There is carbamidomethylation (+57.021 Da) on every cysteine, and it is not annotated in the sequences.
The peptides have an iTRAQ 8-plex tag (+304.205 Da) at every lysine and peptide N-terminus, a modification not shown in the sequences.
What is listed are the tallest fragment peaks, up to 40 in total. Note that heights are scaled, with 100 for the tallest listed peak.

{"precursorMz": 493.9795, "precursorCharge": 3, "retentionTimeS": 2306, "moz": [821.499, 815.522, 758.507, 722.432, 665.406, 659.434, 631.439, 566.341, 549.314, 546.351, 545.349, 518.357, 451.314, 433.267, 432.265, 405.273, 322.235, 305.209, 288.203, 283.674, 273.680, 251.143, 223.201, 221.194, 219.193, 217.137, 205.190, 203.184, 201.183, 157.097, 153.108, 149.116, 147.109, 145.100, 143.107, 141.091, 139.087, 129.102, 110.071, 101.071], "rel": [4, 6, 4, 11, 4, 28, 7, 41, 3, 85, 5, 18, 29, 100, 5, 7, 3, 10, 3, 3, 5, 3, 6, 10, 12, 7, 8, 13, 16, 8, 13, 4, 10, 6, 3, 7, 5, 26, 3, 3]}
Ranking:
  QLIVGVN[Deamidated]K (almost certain)
Calculated monoisotopic mass: 1478.9282 Da
Intensity explained: 73%
Measured neutral mass: 1478.917 Da
Interpreted peaks:
  101.071 imm. Q
  129.102 internal VG-CO
  157.097 internal VG
  283.674 y2²⁺
  305.209 intact tag
  405.273 a1
  433.267 b1
  451.314 y1
  518.357 a2
  546.351 b2
  549.314 y2-NH3
  566.341 y2
  631.439 a3
  659.434 b3
  665.406 y3
  722.432 y4
  758.507 b4
  815.522 b5
  821.499 y5

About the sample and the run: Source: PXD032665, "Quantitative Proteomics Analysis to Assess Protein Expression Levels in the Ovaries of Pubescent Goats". The sample was prepared from Capra hircus. Experimental condition: strain: Anhui white goat; material: ovary; itraq mix: prepubertal and pubertal ovaries. Digestion enzyme: trypsin. Spectrometer: Q Exactive HF.